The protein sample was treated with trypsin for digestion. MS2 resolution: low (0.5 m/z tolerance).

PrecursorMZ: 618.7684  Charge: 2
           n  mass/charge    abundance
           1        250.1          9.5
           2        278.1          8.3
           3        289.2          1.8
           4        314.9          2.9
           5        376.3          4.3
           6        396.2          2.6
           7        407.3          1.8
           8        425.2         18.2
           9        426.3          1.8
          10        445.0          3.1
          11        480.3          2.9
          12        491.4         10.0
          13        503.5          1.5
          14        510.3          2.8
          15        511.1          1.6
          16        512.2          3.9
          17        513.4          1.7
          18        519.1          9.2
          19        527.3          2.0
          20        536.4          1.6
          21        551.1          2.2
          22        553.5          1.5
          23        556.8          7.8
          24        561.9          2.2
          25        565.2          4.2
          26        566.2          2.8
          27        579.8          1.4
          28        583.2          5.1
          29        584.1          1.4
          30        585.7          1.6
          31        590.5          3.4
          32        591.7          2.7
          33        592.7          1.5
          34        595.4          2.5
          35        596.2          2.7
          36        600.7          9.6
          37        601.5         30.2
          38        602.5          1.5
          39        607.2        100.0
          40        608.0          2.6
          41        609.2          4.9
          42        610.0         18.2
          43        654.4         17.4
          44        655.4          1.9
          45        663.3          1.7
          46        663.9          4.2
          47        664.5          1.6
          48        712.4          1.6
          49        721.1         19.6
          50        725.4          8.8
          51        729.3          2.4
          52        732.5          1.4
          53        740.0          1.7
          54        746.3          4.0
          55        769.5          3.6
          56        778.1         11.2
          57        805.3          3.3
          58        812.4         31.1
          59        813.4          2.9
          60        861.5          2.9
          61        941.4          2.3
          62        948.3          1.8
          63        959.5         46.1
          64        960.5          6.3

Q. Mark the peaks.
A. y2+ +NR = 289.2, y3+ +S = 376.3, y4+ +D = 491.4, y5+ +Y = 654.4, y6+ +A = 725.4, y7+ +S = 812.4, y8+ +F = 959.5, y8++ = 480.3, y9++ +Y = 561.9, b2+ +NY = 278.1, b3+ +F = 425.2, b4+ +S = 512.2, b5+ +A = 583.2, b6+ +Y = 746.3, b7+ +D = 861.5, y8-H2O+ = 941.4, b5-H2O+ = 565.2, b6-NH3+ = 729.3, a2+ = 250.1, parent-H2O++ = 610.0, b3+ iso1 = 426.3, b5+ iso1 = 584.1, y5+ iso1 = 655.4, y7+ iso1 = 813.4, y8+ iso1 = 960.5

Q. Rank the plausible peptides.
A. NYFSAYDSNR (confident)

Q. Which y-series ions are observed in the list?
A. y2, y3, y4, y5, y6, y7, y8 and y9.

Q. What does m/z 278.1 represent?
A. m/z 278.1 is identified as b2+, representing the first 2 residues (NY), charge 1+.